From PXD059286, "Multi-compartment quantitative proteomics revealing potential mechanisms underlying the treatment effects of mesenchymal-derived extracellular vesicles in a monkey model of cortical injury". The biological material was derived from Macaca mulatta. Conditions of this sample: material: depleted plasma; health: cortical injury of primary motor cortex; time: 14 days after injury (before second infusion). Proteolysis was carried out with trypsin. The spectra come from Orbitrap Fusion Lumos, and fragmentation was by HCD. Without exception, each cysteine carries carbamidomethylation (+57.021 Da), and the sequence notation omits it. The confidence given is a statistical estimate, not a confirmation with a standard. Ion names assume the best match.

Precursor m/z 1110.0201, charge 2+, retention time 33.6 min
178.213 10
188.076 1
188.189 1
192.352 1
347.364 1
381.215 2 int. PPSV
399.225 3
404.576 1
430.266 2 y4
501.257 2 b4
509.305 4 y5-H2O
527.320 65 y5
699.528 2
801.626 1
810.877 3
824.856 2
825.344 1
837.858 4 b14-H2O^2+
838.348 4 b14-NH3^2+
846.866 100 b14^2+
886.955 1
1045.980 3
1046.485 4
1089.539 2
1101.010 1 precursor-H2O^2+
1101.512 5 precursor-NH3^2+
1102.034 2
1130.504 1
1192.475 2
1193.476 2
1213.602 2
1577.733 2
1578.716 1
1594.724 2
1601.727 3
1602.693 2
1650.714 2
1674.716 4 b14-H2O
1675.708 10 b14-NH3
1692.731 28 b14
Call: WTGRPTCRDTSCVDPPSVK
Certainty: 0.60
Close rivals: something unlisted [0.40]